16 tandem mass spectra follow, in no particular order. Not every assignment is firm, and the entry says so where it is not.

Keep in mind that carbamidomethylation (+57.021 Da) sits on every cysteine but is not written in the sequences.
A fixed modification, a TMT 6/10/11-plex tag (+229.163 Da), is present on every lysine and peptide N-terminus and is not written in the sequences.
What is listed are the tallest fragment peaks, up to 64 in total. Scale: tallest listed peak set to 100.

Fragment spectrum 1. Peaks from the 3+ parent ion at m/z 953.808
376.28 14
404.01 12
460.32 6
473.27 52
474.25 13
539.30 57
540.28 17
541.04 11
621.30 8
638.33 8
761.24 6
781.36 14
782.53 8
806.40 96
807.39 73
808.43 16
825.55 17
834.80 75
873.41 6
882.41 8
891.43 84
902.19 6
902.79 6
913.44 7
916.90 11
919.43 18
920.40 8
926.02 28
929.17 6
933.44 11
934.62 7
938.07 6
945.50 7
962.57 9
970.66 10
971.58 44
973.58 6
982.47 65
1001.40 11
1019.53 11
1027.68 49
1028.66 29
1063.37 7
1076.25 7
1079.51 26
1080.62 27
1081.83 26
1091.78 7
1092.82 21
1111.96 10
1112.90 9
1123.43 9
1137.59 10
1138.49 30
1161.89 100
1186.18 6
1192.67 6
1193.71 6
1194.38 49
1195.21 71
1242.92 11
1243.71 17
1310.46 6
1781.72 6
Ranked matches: {"FDECPSGTWTQEICLPAVYK": 0.99}
Explained intensity: 38% | From protein: Hepatocyte growth factor receptor (Met, P16056) | Organism: Mus musculus | Residues the ladder does not order: F1-C4, P5-T8, W9-E12
Interpreted peaks: 806.40 y5, 834.80 b12++, 982.47 y15-H2O++, 539.30 y2, 1027.68 b15++, 1079.51 y7, 919.43 y6 or y13++, 540.28 y2 M+1, 825.55 b12-H2O++, 376.28 y1, 781.36 b4, 404.01 y5++, 1242.92 b19++, 970.66 b14++, 1111.96 b17++, 1123.43 b8, 782.53 b4 M+1, 638.33 y3, 1076.25 b16++, 1192.67 y8, 460.32 y6++

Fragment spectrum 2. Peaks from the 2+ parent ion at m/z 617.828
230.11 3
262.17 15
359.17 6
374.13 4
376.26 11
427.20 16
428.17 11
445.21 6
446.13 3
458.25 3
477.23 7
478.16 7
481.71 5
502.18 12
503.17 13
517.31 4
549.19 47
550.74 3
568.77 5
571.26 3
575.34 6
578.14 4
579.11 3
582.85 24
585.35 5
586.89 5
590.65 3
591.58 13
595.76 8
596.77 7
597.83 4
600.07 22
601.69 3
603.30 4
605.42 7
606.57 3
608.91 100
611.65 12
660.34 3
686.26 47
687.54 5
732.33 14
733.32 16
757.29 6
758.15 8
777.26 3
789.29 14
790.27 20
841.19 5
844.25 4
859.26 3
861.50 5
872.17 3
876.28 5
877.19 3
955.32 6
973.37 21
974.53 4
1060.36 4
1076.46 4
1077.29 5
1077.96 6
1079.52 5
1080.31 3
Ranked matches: {"EVLDASESR": 0.99}
Explained intensity: 45% | From protein: Rootletin (Crocc, Q8CJ40) | Organism: Mus musculus | Residues the ladder does not order: S6-E7
Interpreted peaks: 608.91 p-H2O++, 686.26 b4, 549.19 y5, 973.37 b7, 262.17 y2, 478.16 y4, 757.29 b5, 359.17 b1, 955.32 b7-H2O, 876.28 y8, 1060.36 b8, 374.13 y3-NH3, 974.53 b7 M+1, 777.26 y7, 877.19 y8 M+1, 458.25 b2, 571.26 b3

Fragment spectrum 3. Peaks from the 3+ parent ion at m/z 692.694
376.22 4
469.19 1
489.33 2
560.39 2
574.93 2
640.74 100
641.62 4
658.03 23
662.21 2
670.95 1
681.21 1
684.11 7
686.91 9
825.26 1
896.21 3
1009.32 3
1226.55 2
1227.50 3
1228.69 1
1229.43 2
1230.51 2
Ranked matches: {"IAEQEHTQEDLQHLR": 0.60, "NINIYTYDDMEVK": 0.15}
More than one sequence is compatible with the scan.
Interpreted peaks, taking the likeliest candidate: 686.91 p-H2O+++

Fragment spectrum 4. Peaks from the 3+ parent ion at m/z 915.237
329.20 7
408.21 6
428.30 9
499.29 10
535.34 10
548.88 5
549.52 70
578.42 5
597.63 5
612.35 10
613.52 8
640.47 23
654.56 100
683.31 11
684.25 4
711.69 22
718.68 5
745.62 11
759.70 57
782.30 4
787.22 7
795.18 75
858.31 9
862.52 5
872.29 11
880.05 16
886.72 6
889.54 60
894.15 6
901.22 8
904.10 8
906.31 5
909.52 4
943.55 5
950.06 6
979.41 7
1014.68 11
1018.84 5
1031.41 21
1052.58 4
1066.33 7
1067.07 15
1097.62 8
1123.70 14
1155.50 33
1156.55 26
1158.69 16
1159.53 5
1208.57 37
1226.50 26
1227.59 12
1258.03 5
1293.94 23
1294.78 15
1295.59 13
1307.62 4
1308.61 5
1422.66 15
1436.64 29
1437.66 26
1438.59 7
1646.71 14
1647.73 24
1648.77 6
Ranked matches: {"VVALAGKPLPIAPSLAAAQQLTR": 0.99}
Explained intensity: 65% | From protein: Polyamine-transporting ATPase 13A2 (Atp13a2, Q9CTG6) | Organism: Mus musculus | Residues the ladder does not order: G6-K7, P8-L9, P10-I11, P13-L15, A18-R23
Interpreted peaks: 654.56 b9++, 795.18 b12++, 549.52 b7++, 759.70 b11++, 1208.57 y22++, 1155.50 y11, 1436.64 y14, 1437.66 y14 M+1, 1156.55 y11 M+1, 1226.50 y12, 711.69 y19+++, 1031.41 y18++, 1158.69 y21++, 1067.07 y19++, 1646.71 y16, 1227.59 y12 M+1, 683.31 b5, 1014.68 b17++, 612.35 b4, 499.29 b3, 858.31 y8, 428.30 b2, 1097.62 b7, 329.20 b1, 787.22 y7, 943.55 b15++, 718.68 y14++, 578.42 y11++, 1307.62 b9, 684.25 b5 M+1

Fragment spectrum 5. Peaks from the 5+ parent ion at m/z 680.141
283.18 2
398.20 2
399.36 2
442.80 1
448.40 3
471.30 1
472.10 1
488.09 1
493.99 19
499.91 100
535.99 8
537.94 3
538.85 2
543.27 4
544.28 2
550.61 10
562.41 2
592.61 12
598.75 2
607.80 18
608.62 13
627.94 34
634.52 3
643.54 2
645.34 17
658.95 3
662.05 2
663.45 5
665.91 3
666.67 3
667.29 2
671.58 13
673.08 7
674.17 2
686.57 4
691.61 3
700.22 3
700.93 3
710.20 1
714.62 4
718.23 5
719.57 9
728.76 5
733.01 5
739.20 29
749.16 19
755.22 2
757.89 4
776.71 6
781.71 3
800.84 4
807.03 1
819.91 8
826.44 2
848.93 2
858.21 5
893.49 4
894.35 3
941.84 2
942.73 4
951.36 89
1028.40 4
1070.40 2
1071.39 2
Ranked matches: {"LEAPDADELPRSDFDPGQDTYQHPPK": 0.99}
Explained intensity: 50% | From protein: Aconitate hydratase, mitochondrial (Aco2, Q99KI0) | Organism: Mus musculus | Residues the ladder does not order: L1-A3, P4-E8, P10-D13, P16-Q18, Y21-K26
Interpreted peaks: 499.91 y6++, 951.36 b15++, 749.16 y11++, 607.80 y8++, 592.61 b9++, 550.61 y7++, 819.91 b13++, 893.49 b14++, 543.27 b3, 1070.40 b8, 544.28 b3 M+1

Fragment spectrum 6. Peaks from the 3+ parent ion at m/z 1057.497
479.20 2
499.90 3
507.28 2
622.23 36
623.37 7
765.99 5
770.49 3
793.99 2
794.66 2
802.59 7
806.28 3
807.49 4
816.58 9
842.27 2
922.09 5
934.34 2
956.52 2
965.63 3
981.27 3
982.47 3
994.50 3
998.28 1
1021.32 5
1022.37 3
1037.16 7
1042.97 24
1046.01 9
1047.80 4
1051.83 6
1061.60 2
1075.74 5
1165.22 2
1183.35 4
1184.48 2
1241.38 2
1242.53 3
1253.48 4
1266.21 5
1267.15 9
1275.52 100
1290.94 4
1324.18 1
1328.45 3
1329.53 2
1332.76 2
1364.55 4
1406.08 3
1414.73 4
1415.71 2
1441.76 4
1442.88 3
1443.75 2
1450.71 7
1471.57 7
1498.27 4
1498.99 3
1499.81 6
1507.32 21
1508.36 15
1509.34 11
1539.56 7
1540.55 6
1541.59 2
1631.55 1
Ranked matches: {"GGYDGYRPSFSNTPNSGYSQSQFTAPR": 0.99}
Explained intensity: 47% | From protein: Caprin-1 (Caprin1, Q60865) | Organism: Mus musculus | Residues the ladder does not order: G1-D4, G5-Y6, R7-N12, P14-N15, G17-Y18, S21-R27
Interpreted peaks: 1275.52 y23++, 622.23 b4, 816.58 b13++, 623.37 b4 M+1, 1539.56 y14, 1540.55 y14 M+1, 765.99 b12++, 1021.32 y9, 965.63 b16++, 981.27 b7-NH3, 806.28 y7, 770.49 y14++, 1022.37 y9 M+1, 1328.45 y12, 1241.38 y11, 934.34 y8, 842.27 b6, 1631.55 b13

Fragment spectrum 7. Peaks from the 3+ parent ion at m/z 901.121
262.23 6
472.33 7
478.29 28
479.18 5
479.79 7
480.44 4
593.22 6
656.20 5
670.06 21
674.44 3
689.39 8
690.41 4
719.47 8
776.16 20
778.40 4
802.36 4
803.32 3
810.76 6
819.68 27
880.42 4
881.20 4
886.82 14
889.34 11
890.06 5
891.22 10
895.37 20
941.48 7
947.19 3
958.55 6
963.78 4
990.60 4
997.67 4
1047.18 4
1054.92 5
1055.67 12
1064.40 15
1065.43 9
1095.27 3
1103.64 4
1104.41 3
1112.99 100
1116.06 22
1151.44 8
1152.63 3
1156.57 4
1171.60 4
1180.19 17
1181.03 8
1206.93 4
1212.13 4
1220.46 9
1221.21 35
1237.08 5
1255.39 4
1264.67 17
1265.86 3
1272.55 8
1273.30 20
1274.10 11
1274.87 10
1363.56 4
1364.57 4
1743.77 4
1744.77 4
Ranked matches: {"LETTQRPGPEVLSPASSEDSESR": 0.99}
Explained intensity: 61% | From protein: Kinesin-like protein KIF1A (Kif1a, P33173) | Organism: Mus musculus | Residues the ladder does not order: G8-E10, P14-S16, S20-E21, S22-R23
Interpreted peaks: 1112.99 b19++, 478.29 y4, 819.68 b13++, 670.06 b10++, 776.16 b12++, 895.37 p-H2O+++, 1180.19 y22++, 1264.67 y12, 1064.40 y10, 1055.67 b7, 1220.46 b21++, 1065.43 y10 M+1, 1151.44 y11, 719.47 b11++, 479.79 b6++, 472.33 b2, 593.22 y5, 958.55 b6, 262.23 y2, 479.18 y4 M+1, 1363.56 y13, 1744.77 y17 M+1, 1364.57 y13 M+1, 802.36 b5, 1103.64 b19-H2O++, 990.60 b17++, 1743.77 y17, 1152.63 y11 M+1, 674.44 b4, 1265.86 y12 M+1, 947.19 b16++

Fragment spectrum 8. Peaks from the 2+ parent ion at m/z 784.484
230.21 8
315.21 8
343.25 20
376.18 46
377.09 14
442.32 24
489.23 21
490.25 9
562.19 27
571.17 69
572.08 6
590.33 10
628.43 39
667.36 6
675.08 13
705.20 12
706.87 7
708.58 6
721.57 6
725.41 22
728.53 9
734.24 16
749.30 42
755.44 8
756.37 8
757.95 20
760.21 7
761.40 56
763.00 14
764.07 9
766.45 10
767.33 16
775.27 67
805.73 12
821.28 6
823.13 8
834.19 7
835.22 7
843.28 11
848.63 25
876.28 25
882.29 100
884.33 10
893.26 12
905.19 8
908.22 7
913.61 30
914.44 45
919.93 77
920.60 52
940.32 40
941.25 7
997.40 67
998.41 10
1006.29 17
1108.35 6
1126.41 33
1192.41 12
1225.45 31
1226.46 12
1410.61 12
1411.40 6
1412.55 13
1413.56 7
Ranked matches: {"LVEGPPALWK": 0.99}
Explained intensity: 45% | From protein: D-ribitol-5-phosphate cytidylyltransferase (Crppa, Q5RJG7) | Organism: Mus musculus | Residues the ladder does not order: P6-A7
Interpreted peaks: 571.17 b3, 997.40 y7, 775.27 p-H2O++, 376.18 y1, 940.32 y6, 628.43 b4, 1126.41 y8, 1225.45 y9, 562.19 y2, 442.32 b2, 725.41 b5, 343.25 b1, 1006.29 b8, 377.09 y1 M+1, 675.08 y3, 1226.46 y9 M+1, 893.26 b7, 1192.41 b9, 843.28 y5, 998.41 y7 M+1, 315.21 a1, 941.25 y6 M+1, 1108.35 y8-H2O, 572.08 b3 M+1

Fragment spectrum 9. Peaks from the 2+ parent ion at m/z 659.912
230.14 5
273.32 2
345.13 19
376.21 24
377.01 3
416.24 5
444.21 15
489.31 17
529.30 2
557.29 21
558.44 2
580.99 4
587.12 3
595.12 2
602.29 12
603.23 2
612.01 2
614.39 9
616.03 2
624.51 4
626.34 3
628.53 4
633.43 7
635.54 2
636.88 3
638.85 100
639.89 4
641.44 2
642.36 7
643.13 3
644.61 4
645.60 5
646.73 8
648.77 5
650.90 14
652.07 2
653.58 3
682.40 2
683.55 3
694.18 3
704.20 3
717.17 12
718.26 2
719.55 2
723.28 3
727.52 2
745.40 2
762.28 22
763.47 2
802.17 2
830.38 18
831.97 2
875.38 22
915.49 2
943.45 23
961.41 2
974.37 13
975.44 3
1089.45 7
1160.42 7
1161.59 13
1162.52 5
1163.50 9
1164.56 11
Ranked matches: {"DVLCLIK": 0.99}
Explained intensity: 45% | From protein: Nuclear pore complex protein Nup160 (Nup160, Q9Z0W3) | Organism: Mus musculus | Residues the ladder does not order: none
Interpreted peaks: 376.21 y1, 943.45 b6, 875.38 y5, 762.28 y4, 557.29 b3, 345.13 b1, 830.38 b5, 489.31 y2, 444.21 b2, 650.90 p-H2O++, 717.17 b4, 602.29 y3, 416.24 a2, 377.01 y1 M+1, 745.40 y4-NH3, 603.23 y3 M+1, 529.30 a3, 558.44 b3 M+1, 763.47 y4 M+1, 718.26 b4 M+1

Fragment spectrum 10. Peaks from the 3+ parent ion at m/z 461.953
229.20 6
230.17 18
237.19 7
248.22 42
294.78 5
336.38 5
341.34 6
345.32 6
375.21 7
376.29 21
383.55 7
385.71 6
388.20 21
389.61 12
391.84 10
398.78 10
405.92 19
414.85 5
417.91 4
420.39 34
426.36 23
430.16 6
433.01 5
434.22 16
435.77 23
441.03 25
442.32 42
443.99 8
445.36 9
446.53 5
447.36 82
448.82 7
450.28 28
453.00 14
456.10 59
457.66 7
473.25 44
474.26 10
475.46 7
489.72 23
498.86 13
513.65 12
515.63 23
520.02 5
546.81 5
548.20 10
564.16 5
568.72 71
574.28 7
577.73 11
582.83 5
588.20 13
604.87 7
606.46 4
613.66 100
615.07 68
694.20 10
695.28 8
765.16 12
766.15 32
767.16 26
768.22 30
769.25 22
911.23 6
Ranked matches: {"RSTHVTPK": 0.90}
Explained intensity: 15% | From protein: Dynein axonemal heavy chain 5 (Dnah5, Q8VHE6) | Organism: Mus musculus | Residues the ladder does not order: R1-P7
Interpreted peaks: 447.36 b6-H2O++ or y6-H2O++, 473.25 y2 or b2, 376.29 y1, 405.92 y5++ or b5++, 445.36 a2

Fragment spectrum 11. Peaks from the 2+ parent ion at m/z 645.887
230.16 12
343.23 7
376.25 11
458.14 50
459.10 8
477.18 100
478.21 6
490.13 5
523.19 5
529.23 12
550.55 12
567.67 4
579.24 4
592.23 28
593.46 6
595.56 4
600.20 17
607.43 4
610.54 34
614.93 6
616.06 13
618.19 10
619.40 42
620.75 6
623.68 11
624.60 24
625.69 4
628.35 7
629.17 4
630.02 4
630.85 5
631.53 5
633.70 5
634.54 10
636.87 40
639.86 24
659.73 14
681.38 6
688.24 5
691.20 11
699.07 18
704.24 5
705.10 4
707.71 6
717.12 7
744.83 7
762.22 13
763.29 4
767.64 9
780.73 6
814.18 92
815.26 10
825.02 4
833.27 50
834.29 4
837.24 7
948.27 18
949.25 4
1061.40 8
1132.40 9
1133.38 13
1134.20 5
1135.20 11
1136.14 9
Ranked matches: {"LDAAVDTK": 0.99}
Explained intensity: 55% | From protein: Armadillo repeat containing, X-linked 4 (Armcx4, E9PWM3) | Organism: Mus musculus | Residues the ladder does not order: none
Interpreted peaks: 477.18 y2, 814.18 b6, 458.14 b2, 833.27 y6, 636.87 p-H2O++, 592.23 y3, 948.27 y7, 699.07 b5, 600.20 b4, 762.22 y5, 529.23 b3, 691.20 y4, 376.25 y1, 815.26 b6 M+1, 343.23 b1, 478.21 y2 M+1, 681.38 b5-H2O, 834.29 y6 M+1, 949.25 y7 M+1, 763.29 y5 M+1

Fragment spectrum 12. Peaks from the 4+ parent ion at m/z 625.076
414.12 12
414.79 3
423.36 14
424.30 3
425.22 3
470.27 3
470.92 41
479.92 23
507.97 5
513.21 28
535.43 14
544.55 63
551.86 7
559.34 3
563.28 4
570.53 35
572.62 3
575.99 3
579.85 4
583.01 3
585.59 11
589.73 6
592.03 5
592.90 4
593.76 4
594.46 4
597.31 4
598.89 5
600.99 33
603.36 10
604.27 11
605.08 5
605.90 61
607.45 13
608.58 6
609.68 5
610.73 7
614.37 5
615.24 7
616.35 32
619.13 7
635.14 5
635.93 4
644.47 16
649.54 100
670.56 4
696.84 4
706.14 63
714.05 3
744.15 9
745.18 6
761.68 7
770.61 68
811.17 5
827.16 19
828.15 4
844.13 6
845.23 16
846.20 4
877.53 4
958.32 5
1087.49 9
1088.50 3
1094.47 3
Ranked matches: {"QEGAETLELSADGRPVTTHTR": 0.99}
Explained intensity: 61% | From protein: Vesicular glutamate transporter 1 (Slc17a7, Q3TXX4) | Organism: Mus musculus | Residues the ladder does not order: Q1-E5, D12-R21
Interpreted peaks: 649.54 y12++, 770.61 y14++, 706.14 y13++, 605.90 y11++, 470.92 y13+++, 570.53 y10++, 600.99 b9++, 479.92 b7++, 827.16 y15++, 644.47 b10++, 845.23 b6, 423.36 b6++, 585.59 y16+++, 744.15 b5, 1087.49 b8, 745.18 b5 M+1, 958.32 b7, 877.53 y16++, 846.20 b6 M+1, 1088.50 b8 M+1

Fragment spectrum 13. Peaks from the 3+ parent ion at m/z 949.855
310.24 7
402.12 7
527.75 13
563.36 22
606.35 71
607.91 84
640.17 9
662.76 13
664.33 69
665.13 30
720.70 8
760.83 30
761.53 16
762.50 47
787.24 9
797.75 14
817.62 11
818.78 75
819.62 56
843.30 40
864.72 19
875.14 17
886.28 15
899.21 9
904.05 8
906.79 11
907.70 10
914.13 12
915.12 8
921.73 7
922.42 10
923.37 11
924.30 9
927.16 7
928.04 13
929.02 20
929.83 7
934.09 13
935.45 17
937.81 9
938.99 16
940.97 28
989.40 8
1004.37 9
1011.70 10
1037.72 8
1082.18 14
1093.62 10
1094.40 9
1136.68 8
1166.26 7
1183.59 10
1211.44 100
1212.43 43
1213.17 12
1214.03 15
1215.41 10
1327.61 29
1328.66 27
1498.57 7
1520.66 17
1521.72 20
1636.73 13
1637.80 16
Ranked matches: {"ASILEEISAALPVLPPTEPLGGCQR": 0.60}
Interpreted peaks: 1211.44 y11, 607.91 b10++, 818.78 b14++, 606.35 y11++, 664.33 b11++, 762.50 b13++, 1212.43 y11 M+1, 760.83 y14++, 1327.61 b11, 1328.66 b11 M+1, 1520.66 y14, 1637.80 b14 M+1, 1636.73 b14, 662.76 y12++, 817.62 y15++, 899.21 y8-NH3, 787.24 y7

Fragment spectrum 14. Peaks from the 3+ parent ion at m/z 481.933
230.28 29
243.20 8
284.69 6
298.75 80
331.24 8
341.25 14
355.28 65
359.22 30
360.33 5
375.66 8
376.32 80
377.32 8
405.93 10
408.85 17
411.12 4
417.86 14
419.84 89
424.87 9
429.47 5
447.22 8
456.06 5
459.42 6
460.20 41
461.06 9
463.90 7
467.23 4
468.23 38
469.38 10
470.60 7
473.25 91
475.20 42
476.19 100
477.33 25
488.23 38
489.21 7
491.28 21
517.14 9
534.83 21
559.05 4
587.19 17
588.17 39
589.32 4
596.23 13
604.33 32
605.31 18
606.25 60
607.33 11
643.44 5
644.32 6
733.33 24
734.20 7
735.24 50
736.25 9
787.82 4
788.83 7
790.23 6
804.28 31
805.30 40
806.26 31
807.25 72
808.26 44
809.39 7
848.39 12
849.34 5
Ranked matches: {"THQLEDDK": 0.99}
Explained intensity: 45% | From protein: Thyroid hormone receptor interactor 11 (Trip11, B2RY51) | Organism: Mus musculus | Residues the ladder does not order: none
Interpreted peaks: 476.19 p-H2O+++, 419.84 b5++, 298.75 b3++, 376.32 y1, 355.28 b4++, 606.25 y3, 735.24 y4, 468.23 b2, 491.28 y2, 534.83 b7++, 596.23 b3, 848.39 y5, 607.33 y3 M+1, 469.38 b2 M+1, 736.25 y4 M+1, 424.87 y5++, 331.24 b1, 377.32 y1 M+1, 849.34 y5 M+1

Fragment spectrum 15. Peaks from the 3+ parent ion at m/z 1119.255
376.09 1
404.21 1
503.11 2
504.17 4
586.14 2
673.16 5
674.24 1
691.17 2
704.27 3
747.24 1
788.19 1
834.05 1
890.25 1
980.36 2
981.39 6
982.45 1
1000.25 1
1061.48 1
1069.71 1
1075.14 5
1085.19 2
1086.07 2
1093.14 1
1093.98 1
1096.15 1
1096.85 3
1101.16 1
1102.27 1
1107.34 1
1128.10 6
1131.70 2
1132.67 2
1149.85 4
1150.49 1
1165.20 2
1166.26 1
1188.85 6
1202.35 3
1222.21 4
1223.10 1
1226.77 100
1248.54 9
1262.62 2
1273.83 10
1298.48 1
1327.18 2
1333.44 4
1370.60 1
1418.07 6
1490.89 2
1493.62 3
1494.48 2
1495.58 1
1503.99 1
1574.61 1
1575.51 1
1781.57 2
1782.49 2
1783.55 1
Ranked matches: {"SPLM[Oxidation]SEFQSQISSNPELAAIFESIQK": 0.90}
Explained intensity: 7% | From protein: Cullin-associated NEDD8-dissociated protein 1 (Cand1, Q6ZQ38) | Organism: Mus musculus | Residues the ladder does not order: S1-I11, S12-A18, A19-I20, F21-E22, S23-I24, Q25-K26
Interpreted peaks: 504.17 y2, 704.27 y4, 1096.85 b18++, 1493.62 b11, 980.36 y6, 1494.48 b11 M+1

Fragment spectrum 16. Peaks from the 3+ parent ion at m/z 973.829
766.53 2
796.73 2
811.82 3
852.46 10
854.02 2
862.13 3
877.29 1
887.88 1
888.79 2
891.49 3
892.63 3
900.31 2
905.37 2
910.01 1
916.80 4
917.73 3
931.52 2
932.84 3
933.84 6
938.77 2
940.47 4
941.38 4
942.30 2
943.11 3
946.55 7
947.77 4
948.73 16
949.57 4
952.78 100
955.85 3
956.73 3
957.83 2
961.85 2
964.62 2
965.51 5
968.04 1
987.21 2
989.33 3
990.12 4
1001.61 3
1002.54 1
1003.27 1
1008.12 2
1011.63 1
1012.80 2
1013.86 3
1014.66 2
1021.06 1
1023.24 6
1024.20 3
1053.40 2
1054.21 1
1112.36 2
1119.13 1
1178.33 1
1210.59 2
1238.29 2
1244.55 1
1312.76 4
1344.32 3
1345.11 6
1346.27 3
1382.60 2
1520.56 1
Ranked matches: {"SFSM[Oxidation]QDLTLIRDEDALPLQGPDGR": 0.90}
Explained intensity: 47% | From protein: Receptor expression-enhancing protein 2 (Reep2, Q8VCD6) | Organism: Mus musculus | Residues the ladder does not order: S1-D6, L7-R11, D12-E13, L16-R24
Interpreted peaks: 952.78 y9, 948.73 b14++, 990.12 y18++, 941.38 b6, 891.49 b13++, 942.30 b6 M+1, 1382.60 y13

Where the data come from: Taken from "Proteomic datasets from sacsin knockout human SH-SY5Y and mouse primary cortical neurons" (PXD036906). Taxonomy: Mus musculus. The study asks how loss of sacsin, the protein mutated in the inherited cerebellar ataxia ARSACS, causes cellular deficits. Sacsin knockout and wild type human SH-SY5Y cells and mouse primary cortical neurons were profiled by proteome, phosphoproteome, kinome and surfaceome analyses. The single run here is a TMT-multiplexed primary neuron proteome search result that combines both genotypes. Cleaved with trypsin. Precursors were fragmented using CID. Fragment masses are of low resolution, good to about 0.5 m/z.